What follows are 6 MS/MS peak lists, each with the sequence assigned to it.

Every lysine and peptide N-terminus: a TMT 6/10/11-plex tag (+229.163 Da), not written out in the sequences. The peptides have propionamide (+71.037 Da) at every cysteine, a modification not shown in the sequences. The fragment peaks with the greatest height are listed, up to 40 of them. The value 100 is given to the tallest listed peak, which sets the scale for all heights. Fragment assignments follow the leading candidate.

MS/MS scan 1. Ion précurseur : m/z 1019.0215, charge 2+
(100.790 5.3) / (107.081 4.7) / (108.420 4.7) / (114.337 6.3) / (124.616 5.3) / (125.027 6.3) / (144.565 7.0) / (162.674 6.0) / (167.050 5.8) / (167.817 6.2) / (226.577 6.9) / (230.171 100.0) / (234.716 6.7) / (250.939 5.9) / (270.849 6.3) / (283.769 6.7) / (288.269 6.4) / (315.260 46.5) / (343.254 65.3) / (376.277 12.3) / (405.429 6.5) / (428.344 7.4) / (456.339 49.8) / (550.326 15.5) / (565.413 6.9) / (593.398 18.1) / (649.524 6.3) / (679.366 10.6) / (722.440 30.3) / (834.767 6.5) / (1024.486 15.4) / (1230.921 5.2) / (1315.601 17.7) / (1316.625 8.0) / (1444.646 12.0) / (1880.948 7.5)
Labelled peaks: intact tag (230.171), b1 (343.254), b2 (456.339), a1 (315.260), b4 (722.440), b3 (593.398), y9 (1315.601), y2 (550.326), y6 (1024.486), y1 (376.277), y10 (1444.646), y3 (679.366), a2 (428.344)
Possible peptides:
1. IIHEAGYSEEECK, 99%
Chemical formula: C83[13C]8H143N19[15N]2O29S; Mass error: -0.3 ppm; Bond coverage: 8 of 12; From protein: Guanine nucleotide-binding protein G(i) subunit alpha-1 (Gnai1, B2RSH2); Protein positions: 55-67; Protein's organism: Mus musculus; Order taken from the database: A5-Y7, S8-E10

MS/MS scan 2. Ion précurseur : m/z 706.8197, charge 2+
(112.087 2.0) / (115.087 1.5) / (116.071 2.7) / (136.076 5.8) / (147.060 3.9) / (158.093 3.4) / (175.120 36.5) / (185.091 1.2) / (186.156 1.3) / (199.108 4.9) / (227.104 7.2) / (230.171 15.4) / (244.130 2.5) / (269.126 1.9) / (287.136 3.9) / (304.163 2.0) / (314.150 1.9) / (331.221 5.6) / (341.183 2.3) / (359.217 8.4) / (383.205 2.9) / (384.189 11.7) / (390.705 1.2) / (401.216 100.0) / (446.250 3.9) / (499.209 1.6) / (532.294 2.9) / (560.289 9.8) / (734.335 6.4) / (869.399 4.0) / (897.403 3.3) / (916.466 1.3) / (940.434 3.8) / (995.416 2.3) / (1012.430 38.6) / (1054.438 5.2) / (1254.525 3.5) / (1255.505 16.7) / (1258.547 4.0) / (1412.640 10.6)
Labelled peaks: y3 (401.216), b6 (1012.430), y1 (175.120), intact tag (230.171), y3-NH3 (384.189), parent (1412.640), b3 (560.289), b1 (359.217), internal PE (227.104), b4 (734.335), imm(Y) (136.076), a1 (331.221), y8 (1054.438), internal PE-CO (199.108), b2 (446.250), y2-NH3 (287.136), y1-NH3 (158.093), b5 (897.403), y3-H2O (383.205), a3 (532.294), y2 (304.163), imm(R-NH3) (112.087)
Possible peptides:
1. ESNCYDPER, 99%
Chemical formula: C55[13C]4H90N15[15N]O22S; Mass error: +0.5 ppm; Bond coverage: 8 of 8; Order taken from the database: none

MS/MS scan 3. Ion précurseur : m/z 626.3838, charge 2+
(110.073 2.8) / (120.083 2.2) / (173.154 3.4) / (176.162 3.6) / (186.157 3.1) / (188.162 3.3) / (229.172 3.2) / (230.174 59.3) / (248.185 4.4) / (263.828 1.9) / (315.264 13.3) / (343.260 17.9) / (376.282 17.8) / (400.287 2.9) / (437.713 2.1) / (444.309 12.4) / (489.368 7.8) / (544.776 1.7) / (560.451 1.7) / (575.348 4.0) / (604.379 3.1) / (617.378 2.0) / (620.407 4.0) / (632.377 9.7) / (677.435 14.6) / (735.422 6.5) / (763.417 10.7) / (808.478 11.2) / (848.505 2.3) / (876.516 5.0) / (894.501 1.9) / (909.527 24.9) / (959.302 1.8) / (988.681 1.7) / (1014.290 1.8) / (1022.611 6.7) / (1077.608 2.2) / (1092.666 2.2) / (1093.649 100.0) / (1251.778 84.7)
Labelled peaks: parent (1251.778), intact tag (230.174), y6 (909.527), b1 (343.260), y1 (376.282), y4 (677.435), a1 (315.264), b2 (444.309), y5 (808.478), b5 (763.417), b4 (632.377), y2 (489.368), a5 (735.422), b3 (575.348), y3 (620.407), a4 (604.379)
Possible peptides:
1. LTMGMLK, 99%
Chemical formula: C50[13C]8H104N10[15N]2O13S2; Mass error: +2.7 ppm; Bond coverage: 6 of 6; From protein: SRC kinase signaling inhibitor 1 (Srcin1, Q9QWI6); Protein positions: 286-292; Protein's organism: Mus musculus; Order taken from the database: none

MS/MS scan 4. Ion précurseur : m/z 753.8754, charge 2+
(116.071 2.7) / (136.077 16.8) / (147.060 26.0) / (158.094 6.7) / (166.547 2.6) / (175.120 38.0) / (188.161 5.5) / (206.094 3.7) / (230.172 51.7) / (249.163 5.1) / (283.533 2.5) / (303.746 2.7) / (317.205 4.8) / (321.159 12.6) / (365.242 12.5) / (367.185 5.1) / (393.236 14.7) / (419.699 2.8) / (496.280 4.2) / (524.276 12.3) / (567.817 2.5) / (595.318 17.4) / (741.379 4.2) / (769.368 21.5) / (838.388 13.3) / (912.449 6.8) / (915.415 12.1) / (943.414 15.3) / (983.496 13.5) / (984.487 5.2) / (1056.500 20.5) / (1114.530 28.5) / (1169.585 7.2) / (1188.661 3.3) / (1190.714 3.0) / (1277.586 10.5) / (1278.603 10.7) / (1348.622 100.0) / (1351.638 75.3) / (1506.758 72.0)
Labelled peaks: parent (1506.758), intact tag (230.172), y1 (175.120), y8 (1114.530), b4 (769.368), b6 (1056.500), b3 (595.318), imm(Y) (136.077), b5 (943.414), b1 (393.236), y7 (983.496), y2-NH3 (321.159), a1 (365.242), b2 (524.276), a5 (915.415), b7 (1169.585), y6 (912.449), y1-NH3 (158.094), a2 (496.280)
Possible peptides:
1. YMACCLLYR, 99%
Chemical formula: C64[13C]4H108N15[15N]O16S3; Mass error: -2.2 ppm; Bond coverage: 8 of 8; Order taken from the database: none

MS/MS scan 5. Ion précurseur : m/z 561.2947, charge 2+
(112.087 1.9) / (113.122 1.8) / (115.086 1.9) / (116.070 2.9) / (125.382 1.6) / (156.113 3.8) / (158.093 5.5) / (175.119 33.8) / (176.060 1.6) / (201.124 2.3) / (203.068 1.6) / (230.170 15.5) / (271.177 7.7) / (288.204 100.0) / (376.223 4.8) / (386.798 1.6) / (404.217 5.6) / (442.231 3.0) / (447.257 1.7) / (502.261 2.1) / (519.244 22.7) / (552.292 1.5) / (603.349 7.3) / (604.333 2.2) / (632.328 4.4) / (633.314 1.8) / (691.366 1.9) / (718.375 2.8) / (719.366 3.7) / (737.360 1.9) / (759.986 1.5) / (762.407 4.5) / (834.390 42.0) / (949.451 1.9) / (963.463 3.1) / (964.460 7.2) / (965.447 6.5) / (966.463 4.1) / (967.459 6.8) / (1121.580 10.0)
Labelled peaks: y2 (288.204), b5 (834.390), y1 (175.119), b2 (519.244), intact tag (230.170), parent (1121.580), y2-NH3 (271.177), y5 (603.349), b1 (404.217), y1-NH3 (158.093), a1 (376.223), b3 (632.328), b4 (719.366), y6 (718.375), internal LS (201.124), a3 (604.333), a4 (691.366), imm(R-NH3) (112.087), internal SD (203.068), parent-H2O++ (552.292)
Possible peptides:
1. CDLSDIR, 99%
Chemical formula: C43[13C]4H81N12[15N]O16S; Mass error: -0.1 ppm; Bond coverage: 6 of 6; From protein: Ras-related protein Rab-31 (Rab31, Q921E2); Protein positions: 121-127; Protein's organism: Mus musculus; Order taken from the database: none

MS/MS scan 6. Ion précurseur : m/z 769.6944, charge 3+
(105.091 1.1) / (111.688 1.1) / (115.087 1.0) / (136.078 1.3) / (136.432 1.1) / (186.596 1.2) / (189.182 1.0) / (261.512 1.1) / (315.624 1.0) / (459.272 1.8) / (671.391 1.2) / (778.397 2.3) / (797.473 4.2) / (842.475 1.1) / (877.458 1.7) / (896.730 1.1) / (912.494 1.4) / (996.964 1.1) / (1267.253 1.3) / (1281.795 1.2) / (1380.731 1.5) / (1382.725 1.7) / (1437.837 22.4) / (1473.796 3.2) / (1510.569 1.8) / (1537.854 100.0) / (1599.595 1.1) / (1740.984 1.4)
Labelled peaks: y7 (797.473), y4 (459.272), b5 (877.458), y8 (912.494), imm(Y) (136.078)
Possible peptides:
1. NPCYVDDNCDPQIVANR, 90%
Chemical formula: C93[13C]4H152N27[15N]O33S2; Mass error: -0.4 ppm; Bond coverage: 4 of 16; From protein: Aldehyde dehydrogenase family 3 member B1 (Aldh3b1, Q80VQ0); Protein positions: 215-231; Protein's organism: Mus musculus; Order taken from the database: N1-V5, D6-C9, P11-I13, V14-R17

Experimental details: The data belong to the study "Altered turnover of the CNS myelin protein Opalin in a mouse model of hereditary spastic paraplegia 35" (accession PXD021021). The sample under study is from Mus musculus. Cleaved with trypsin. The peptides were measured on LTQ Orbitrap Velos. Fragments with a clear isotope pattern were recalculated as singly charged ions.